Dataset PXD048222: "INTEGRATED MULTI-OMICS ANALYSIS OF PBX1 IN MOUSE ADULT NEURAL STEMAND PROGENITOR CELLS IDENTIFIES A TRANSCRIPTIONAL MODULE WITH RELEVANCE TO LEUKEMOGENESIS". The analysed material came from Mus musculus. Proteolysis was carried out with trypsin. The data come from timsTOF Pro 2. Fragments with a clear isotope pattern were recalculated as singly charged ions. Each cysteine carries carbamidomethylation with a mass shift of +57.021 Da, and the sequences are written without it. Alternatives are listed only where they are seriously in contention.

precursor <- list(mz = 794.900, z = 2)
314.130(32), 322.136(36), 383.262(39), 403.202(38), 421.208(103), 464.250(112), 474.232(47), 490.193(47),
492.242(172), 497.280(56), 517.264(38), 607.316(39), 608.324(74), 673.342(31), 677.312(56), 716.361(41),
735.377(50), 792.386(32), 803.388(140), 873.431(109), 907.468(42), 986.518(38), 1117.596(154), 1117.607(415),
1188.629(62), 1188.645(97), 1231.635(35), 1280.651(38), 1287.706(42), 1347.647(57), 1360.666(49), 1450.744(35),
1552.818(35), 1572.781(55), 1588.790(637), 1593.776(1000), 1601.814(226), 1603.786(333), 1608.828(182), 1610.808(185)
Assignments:
y5 517.264
y7 +GV 673.342
y9 +AE 873.431
y10 +L 986.518
y13 +NM[Oxidation]L 1360.666
b4 490.193
b6 +LL 716.361
prec 1588.790
Call: LDNM[Oxidation]LLAEGVSGPEK, 90%
Calculated monoisotopic mass: 1587.7814 Da; Bonds covered: 6 of 14; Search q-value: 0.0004; Observed mass: 1587.785 Da